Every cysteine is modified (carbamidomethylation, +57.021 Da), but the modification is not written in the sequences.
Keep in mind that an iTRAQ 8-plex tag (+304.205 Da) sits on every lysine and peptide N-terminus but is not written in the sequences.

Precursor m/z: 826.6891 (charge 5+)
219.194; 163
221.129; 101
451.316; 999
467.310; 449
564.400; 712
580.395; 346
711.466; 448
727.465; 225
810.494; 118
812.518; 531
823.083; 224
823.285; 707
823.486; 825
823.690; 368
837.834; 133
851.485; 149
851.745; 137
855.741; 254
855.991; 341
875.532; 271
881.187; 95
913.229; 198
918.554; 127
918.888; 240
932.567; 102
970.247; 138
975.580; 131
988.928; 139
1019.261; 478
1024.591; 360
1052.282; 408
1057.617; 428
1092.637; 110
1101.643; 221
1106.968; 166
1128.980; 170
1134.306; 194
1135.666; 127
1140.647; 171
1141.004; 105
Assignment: ITVLEALLDKCDKVIIGGGM(diox)VFTFLK (30%)
Measured neutral mass: 4128.409 Da
Fragment annotation: y1 451.316, y2 564.400, y3 711.466, y4 812.518, p-H2O^5 823.083, p-NH3^5 823.285, p-NH3^5 isotope 823.486, p-NH3^5 2nd isotope 823.690, b14+++ 837.834, b15+++ 875.532, b16+++ 913.229, b19+++ 970.247, b20+++ 1024.591, b21+++ 1057.617

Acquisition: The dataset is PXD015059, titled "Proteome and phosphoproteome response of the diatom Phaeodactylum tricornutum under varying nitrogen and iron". This sample is of Phaeodactylum tricornutum origin. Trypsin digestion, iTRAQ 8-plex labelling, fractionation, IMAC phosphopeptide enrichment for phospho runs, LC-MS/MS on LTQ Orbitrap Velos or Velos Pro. The sample was digested using trypsin. Source instrument: LTQ Orbitrap Velos.